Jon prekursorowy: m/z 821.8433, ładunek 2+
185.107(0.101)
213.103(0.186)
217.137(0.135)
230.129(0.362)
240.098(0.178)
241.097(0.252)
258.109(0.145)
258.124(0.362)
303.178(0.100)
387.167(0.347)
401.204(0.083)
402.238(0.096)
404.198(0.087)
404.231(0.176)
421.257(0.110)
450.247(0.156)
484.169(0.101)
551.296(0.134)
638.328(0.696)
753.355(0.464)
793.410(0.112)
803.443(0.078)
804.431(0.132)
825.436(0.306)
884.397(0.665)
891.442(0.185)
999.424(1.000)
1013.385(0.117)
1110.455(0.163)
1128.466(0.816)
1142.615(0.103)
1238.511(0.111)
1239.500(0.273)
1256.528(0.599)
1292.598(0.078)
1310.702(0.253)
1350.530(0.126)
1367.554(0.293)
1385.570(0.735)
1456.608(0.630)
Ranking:
- WAEQEDMDSTFQR: 99%
Calculated mass: 1641.6729 Da
Bonds covered: 11 of 12
From protein: Transcription initiation factor TFIID subunit 3 (TAF3, Q12297)
Residues: 331-343
Taxon: Saccharomyces cerevisiae
Neutral mass: 1641.672 Da
Residues whose order the peaks leave open: Q12-R13
Peak annotations: 230.129 a2; 240.098 int. EQ-H2O; 258.109 int. EQ; 258.124 b2; 303.178 y2; 387.167 b3; 450.247 y3; 551.296 y4; 638.328 y5; 753.355 y6; 884.397 y7; 999.424 y8; 1110.455 y9-H2O; 1128.466 y9; 1238.511 y10-H2O; 1239.500 y10-NH3; 1256.528 y10; 1367.554 y11-H2O; 1385.570 y11; 1456.608 y12

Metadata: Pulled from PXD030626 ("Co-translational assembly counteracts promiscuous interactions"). Source species: Saccharomyces cerevisiae. Peptides were produced with trypsin as the protease. Data acquired on Orbitrap Fusion Lumos. Peaks come from MaxQuant's processed lists, in which most multiply charged fragments are given as 1+.